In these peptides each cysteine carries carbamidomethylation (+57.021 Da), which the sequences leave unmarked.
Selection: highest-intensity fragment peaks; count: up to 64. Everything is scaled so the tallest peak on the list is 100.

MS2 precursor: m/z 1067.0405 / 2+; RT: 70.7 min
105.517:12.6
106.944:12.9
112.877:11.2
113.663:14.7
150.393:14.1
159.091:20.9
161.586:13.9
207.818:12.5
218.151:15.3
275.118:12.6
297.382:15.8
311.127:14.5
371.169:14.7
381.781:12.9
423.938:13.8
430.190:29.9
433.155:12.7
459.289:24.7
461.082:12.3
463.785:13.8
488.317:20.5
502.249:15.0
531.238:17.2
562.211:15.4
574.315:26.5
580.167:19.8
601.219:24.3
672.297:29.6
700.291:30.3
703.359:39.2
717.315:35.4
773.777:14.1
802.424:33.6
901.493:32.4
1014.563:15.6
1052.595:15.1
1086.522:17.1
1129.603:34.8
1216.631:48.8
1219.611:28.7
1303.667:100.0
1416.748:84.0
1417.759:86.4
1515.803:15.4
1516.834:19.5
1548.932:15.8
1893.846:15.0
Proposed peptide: WTTDNVLSSDIVVEDQIAK
Confidence: high
Alternative assignments: none close
Calculated mass: 2132.0637 Da; Precursor error: +1.3 ppm; Matched intensity: 60%; Bond coverage: 11 of 18; Protein match: Voltage-dependent anion-selective channel protein 2-like (LOC116298539, A0A6P8ICS7); Position in protein: 76-94
Annotated peaks: 1303.667 -> y12 | 1417.759 -> y13 isotope | 1416.748 -> y13 | 1216.631 -> y11 | 703.359 -> y6 | 717.315 -> b6 | 1129.603 -> y10 | 802.424 -> y7 | 901.493 -> y8 | 700.291 -> b6-NH3 | 430.190 -> internal TDNV | 574.315 -> y5 | 459.289 -> y4 | 601.219 -> b5-NH3 | 159.091 -> imm. W | 1515.803 -> y14 | 218.151 -> y2 | 371.169 -> b3-H2O

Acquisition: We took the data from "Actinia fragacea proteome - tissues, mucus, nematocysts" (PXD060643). The biological source of the sample is Actinia fragacea. The sample: material: nematocysts; extract: SDT buffer protein extract, trypsin digest. The protease used was trypsin. Note that the instrument was Q Exactive HF.